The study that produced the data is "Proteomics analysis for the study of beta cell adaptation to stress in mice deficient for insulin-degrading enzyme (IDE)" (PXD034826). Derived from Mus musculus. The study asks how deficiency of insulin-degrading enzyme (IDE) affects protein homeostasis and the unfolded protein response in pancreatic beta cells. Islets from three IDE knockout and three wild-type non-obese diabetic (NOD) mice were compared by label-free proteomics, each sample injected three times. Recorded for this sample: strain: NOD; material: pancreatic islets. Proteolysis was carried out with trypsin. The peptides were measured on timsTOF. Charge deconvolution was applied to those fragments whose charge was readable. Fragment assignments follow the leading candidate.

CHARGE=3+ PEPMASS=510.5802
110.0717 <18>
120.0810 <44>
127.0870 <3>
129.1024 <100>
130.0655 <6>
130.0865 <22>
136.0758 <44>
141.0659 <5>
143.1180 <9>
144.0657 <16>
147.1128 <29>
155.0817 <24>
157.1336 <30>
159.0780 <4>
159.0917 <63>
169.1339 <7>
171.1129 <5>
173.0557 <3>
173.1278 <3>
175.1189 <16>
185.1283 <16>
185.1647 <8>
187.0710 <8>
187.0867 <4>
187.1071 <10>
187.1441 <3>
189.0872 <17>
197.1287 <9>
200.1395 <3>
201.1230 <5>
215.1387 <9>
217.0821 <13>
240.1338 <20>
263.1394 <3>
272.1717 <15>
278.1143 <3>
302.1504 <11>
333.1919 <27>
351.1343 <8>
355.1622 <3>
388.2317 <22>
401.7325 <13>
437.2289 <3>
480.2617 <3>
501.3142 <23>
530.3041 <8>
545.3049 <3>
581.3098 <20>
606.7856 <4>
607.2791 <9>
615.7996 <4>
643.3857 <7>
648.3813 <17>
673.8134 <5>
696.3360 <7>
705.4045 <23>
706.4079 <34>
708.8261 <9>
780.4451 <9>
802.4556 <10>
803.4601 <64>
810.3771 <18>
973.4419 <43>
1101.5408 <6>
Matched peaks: 147.11 is y1, 333.19 is y2, 480.26 is y3, 581.31 is y4, 696.34 is y5, 810.38 is y6, 973.44 is y7, 1101.54 is y8, 615.80 is y9++, 708.83 is y11++, 185.13 is b2, 129.10 is y1-H2O, 130.09 is y1-NH3, 606.79 is y9-H2O++, 607.28 is y9-NH3++, 157.13 is a2, 120.08 is immonium F, 136.08 is immonium Y, 159.09 is immonium W
Peptide call: IADEKYNDTFWK - 99%
Monoisotopic mass: 1528.7198 Da | Matched intensity: 49% | Bond coverage: 11 of 11 | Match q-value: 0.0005 | Taxon: Mus musculus | Neutral mass: 1528.719 Da | Residues the ladder does not order: none